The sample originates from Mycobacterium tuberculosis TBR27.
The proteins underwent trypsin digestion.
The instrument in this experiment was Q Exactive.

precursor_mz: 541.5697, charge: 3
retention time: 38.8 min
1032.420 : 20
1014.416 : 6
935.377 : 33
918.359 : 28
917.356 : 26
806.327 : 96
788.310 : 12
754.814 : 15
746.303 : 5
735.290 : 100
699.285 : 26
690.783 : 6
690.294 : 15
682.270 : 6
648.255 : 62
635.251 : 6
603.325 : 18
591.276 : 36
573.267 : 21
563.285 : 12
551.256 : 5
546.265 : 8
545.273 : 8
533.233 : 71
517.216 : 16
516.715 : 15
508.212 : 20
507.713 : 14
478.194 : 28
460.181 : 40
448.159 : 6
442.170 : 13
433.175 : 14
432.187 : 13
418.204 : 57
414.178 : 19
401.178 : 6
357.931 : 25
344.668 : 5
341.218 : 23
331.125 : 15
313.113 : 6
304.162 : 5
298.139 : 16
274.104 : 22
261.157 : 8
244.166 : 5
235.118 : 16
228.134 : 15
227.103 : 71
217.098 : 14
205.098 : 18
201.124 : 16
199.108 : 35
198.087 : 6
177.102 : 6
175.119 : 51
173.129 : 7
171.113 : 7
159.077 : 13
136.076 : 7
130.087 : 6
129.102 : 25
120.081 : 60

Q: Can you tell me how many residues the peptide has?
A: It contains 15 residues.

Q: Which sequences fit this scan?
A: FGSADLPEASDDNER, 99%

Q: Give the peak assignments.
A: immonium F at 120.081, internal-SA at 159.077, y1+ at 175.119, a2+ at 177.102, internal-PE-CO at 199.108, b2+ at 205.098, internal-PE at 227.103, internal-SAD at 274.104, internal-PEA at 298.139, y2+ at 304.162, internal-GSAD at 331.125, y3-NH3+ at 401.178, y3+ at 418.204, b5-H2O+ at 460.181, b5+ at 478.194, y9-H2O++ at 507.713, y9++ at 516.715, y9++ isotope at 517.216, y4+ at 533.233, a6+ at 563.285, b6+ at 591.276, y5+ at 648.255, y6+ at 735.290, y7-H2O+ at 788.310, y7+ at 806.327, y8-H2O+ at 917.356, y8-H2O+ isotope at 918.359, y8+ at 935.377, y9-H2O+ at 1014.416, y9+ at 1032.420

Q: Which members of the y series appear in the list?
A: y1, y2, y3, y4, y5, y6, y7, y8 and y9.

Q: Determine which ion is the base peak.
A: Identity of m/z 735.290: y6+ - the last 6 residues (SDDNER), charge 1+.

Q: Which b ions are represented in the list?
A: b2, b5 and b6.

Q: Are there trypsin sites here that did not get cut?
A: None.